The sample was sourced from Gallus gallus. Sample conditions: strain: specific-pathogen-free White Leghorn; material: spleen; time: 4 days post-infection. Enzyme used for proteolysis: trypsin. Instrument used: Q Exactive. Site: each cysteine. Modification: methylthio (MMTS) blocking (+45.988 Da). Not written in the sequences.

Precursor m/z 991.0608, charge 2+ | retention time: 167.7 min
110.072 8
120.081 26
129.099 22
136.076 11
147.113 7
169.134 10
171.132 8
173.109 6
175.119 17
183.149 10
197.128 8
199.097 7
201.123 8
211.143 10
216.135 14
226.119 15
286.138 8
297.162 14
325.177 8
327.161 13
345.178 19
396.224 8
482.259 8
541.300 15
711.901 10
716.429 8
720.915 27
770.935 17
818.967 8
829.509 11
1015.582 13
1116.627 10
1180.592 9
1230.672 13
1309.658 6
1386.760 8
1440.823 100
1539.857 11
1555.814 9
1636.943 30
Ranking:
1) SKEPVPLNTWISVLLER, firm, 99%
Modified residues: none
Elemental formula: C91H149N23O26
Error: +1.3 ppm
Protein's organism: Gallus gallus
Measured neutral mass: 1980.107 Da
Order taken from the database: S1-K2, P4-V5, P6-L7, S12-E16
Annotated peaks: 1440.823 y12, 1636.943 y14, 720.915 y12 2+, 345.178 b3, 175.119 y1, 541.300 b5, 216.135 b2, 327.161 b3-H2O, 1230.672 y10, 1015.582 y8, 829.509 y7, 1116.627 y9, 183.149 int PL-CO, 169.134 int PV-CO, 711.901 y12-H2O 2+, 211.143 int PL, 716.429 y6, 818.967 y14 2+, 197.128 int PV, 201.123 int IS